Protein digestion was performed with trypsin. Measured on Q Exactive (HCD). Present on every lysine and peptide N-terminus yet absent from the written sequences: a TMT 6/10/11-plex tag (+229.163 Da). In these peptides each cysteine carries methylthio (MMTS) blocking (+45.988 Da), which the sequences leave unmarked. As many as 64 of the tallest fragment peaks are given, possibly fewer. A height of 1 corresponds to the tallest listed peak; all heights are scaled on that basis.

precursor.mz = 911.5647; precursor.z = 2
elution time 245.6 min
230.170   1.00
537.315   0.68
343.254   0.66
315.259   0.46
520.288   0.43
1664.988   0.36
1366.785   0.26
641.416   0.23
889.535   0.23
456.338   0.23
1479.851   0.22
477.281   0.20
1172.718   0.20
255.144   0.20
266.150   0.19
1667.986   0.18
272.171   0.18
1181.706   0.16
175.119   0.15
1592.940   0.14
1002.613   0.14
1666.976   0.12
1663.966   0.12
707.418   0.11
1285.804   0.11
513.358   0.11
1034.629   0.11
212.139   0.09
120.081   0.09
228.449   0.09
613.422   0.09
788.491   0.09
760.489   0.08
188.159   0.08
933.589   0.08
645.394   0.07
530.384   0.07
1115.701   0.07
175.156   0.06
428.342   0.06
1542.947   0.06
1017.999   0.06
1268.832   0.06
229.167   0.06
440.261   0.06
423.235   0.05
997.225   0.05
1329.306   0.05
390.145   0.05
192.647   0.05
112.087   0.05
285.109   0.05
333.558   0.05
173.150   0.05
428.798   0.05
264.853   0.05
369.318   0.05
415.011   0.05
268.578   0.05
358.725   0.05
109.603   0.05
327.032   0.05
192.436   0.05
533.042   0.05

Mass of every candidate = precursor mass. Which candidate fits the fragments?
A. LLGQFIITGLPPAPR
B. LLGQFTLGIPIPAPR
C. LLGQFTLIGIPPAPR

C: LLGQFTLIGIPPAPR. Match counts for b and y ions: 17 for A, 16 for B and 20 for C.

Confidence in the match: 0.99
Ions assigned:
112.087	Imm-R-17
120.081	Imm-F
175.119	y1
230.170	tag ion
255.144	y2-17
266.150	internal PPA
272.171	y2
315.259	a1
343.254	b1
423.235	y4-17
428.342	a2
440.261	y4
456.338	b2
513.358	b3
520.288	y5-17
537.315	y5
613.422	a4
641.416	b4
707.418	y7
760.489	a5
788.491	b5
889.535	b6
933.589	y9
1002.613	b7
1034.629	y10
1115.701	b8
1172.718	b9
1181.706	y11
1285.804	b10
1366.785	y13
1479.851	y14